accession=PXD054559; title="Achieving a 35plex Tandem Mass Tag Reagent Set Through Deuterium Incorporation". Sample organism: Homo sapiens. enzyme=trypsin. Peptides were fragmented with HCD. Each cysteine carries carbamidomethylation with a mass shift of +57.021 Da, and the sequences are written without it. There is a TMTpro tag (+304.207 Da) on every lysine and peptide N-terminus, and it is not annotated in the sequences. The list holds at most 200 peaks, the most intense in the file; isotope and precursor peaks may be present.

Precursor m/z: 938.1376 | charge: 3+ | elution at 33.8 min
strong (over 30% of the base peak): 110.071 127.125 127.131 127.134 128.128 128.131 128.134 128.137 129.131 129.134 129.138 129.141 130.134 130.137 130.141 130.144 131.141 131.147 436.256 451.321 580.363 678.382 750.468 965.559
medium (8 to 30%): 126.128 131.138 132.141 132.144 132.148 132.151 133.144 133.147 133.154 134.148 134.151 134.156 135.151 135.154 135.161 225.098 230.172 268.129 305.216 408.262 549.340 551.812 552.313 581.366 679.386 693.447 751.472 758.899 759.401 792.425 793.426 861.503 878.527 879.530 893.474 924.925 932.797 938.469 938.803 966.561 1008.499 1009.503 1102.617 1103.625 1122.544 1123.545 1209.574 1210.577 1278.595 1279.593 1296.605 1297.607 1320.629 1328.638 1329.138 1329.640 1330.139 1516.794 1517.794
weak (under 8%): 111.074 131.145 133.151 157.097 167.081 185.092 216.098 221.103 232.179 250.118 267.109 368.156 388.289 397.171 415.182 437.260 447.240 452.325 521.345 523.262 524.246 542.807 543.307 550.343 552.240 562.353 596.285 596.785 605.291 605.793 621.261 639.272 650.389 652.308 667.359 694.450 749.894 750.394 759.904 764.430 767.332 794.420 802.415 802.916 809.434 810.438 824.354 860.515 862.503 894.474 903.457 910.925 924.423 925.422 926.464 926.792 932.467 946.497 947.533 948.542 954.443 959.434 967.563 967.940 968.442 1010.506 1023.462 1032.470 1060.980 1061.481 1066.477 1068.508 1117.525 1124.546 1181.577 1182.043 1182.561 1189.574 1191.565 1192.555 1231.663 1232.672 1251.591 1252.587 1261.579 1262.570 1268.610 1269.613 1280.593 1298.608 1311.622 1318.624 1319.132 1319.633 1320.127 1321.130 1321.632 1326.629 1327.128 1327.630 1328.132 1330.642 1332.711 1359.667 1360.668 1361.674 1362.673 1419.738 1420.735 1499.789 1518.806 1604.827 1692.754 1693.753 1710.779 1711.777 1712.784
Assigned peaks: 110.071 [imm H] | 111.074 [imm H 13C] | 126.128 [reporter ion] | 127.125 [reporter ion] | 127.131 [reporter ion] | 127.134 [reporter ion] | 128.128 [reporter ion] | 128.131 [reporter ion] | 128.134 [reporter ion] | 128.137 [reporter ion] | 129.131 [reporter ion] | 129.134 [reporter ion] | 129.138 [reporter ion] | 129.141 [reporter ion] | 130.134 [reporter ion] | 130.137 [reporter ion] | 130.141 [reporter ion] | 130.144 [reporter ion] | 131.138 [reporter ion] | 131.141 [reporter ion] | 131.145 [reporter ion] | 131.147 [reporter ion] | 132.141 [reporter ion] | 132.144 [reporter ion] | 132.148 [reporter ion] | 132.151 [reporter ion] | 133.144 [reporter ion] | 133.147 [reporter ion] | 133.151 [reporter ion] | 133.154 [reporter ion] | 134.148 [reporter ion] | 134.151 [reporter ion] | 134.156 [reporter ion] | 135.151 [reporter ion] | 135.154 [reporter ion] | 135.161 [reporter ion] | 157.097 [int SP-CO] | 167.081 [int SP-H2O] | 185.092 [int SP] | 216.098 [int NT] | 225.098 [int HS] | 267.109 [int EH] | 305.216 [whole tag] | 368.156 [int TEH] | 408.262 [a1] | 415.182 [int PSTE] | 436.256 [b1] | 437.260 [b1 13C] | 451.321 [y1] | 452.325 [y1 13C] | 521.345 [a2] | 542.807 [y7-H2O++] | 543.307 [y7-H2O++ 13C] | 549.340 [b2] | 550.343 [b2 13C] | 551.812 [y7++] | 552.240 [int PSTEH] | 552.313 [y7++ 13C] | 562.353 [y2-H2O] | 580.363 [y2] | 581.366 [y2 13C] | 639.272 [int PSTEHS] | 650.389 [a3] | 678.382 [b3] | 679.386 [b3 13C] | 693.447 [y3] | 694.450 [y3 13C] | 749.894 [y11-H2O++] | 750.394 [y11-NH3++] | 750.468 [y4] | 751.472 [y4 13C] | 758.899 [y11++] | 759.401 [y11++ 13C] | 759.904 [y11++ 13C2] | 764.430 [a4] | 792.425 [b4] | 793.426 [b4 13C] | 802.415 [y12++] | 802.916 [y12++ 13C] | 860.515 [y5-H2O] | 861.503 [y5-NH3] | 862.503 [y5-NH3 13C] | 878.527 [y5] | 879.530 [y5 13C] | 893.474 [b5] | 894.474 [b5 13C] | 924.423 [b14++] | 924.925 [b14++ 13C] | 925.422 [b14++ 13C2] | 932.467 [parent-NH3+++] | 932.797 [parent-NH3+++ 13C] | 959.434 [b15-NH3++] | 965.559 [y6] | 966.561 [y6 13C] | 967.563 [y6 13C2] | 967.940 [b15++] | 968.442 [b15++ 13C] | 1008.499 [b6] | 1009.503 [b6 13C] | 1010.506 [b6 13C2] | 1023.462 [b16-NH3++] | 1102.617 [y7] | 1103.625 [y7 13C] | 1122.544 [b7] | 1123.545 [b7 13C] | 1124.546 [b7 13C2] | 1181.577 [a8] | 1191.565 [b8-H2O] | 1192.555 [b8-NH3] | 1209.574 [b8] | 1210.577 [b8 13C] | 1231.663 [y8] | 1232.672 [y8 13C] | 1268.610 [a9] | 1269.613 [a9 13C] | 1278.595 [b9-H2O] | 1279.593 [b9-H2O 13C] | 1280.593 [b9-H2O 13C2] | 1296.605 [b9] | 1297.607 [b9 13C] | 1298.608 [b9 13C2] | 1332.711 [y9] | 1419.738 [y10] | 1420.735 [y10 13C] | 1516.794 [y11] | 1517.794 [y11 13C] | 1518.806 [y11 13C2] | 1693.753 [b13-NH3] | 1710.779 [b13] | 1711.777 [b13 13C] | 1712.784 [b13 13C2]
ID: MLENTDNSSPSTEHSQGLEK
Chance of being right: 99%
Modified residues: only the fixed ones | Chemical formula: C104[13C]14H192N28[15N]4O44S | Precursor error: +2.4 ppm | Bonds covered: 19 of 19 | Source protein: Zinc finger CCCH-type antiviral protein 1-like (ZC3HAV1L, Q96H79) | Protein's organism: Homo sapiens | Residues the ladder does not order: none